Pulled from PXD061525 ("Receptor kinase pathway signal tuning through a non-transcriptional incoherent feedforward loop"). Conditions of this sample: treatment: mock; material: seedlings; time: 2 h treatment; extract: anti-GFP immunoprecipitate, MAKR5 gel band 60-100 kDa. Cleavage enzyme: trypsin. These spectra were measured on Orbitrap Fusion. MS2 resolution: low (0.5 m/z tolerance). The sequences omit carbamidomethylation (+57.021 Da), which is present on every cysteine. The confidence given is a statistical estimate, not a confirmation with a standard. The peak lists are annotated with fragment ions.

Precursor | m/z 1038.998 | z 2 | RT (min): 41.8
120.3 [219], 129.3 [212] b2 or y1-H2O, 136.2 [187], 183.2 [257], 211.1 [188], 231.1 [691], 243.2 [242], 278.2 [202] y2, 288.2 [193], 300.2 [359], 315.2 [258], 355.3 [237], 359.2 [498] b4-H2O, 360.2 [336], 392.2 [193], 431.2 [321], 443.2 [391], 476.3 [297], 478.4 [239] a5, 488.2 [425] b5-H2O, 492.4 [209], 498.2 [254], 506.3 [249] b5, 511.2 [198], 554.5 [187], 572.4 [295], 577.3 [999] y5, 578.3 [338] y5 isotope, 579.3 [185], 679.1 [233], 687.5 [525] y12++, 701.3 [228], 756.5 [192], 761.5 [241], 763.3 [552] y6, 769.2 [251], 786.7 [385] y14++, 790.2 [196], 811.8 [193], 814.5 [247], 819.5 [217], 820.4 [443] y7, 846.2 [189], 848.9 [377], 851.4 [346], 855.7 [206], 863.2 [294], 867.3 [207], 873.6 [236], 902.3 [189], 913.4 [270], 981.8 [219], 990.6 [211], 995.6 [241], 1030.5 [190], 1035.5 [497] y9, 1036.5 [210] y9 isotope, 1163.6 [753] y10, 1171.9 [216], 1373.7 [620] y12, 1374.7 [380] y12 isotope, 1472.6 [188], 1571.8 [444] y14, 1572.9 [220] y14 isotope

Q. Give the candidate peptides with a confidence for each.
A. AGFTEPTPIQSQGWPMAMK [99%]

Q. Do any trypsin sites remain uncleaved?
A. Missed cleavages: none.

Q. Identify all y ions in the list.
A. y2, y5, y6, y7, y9, y10, y12 and y14.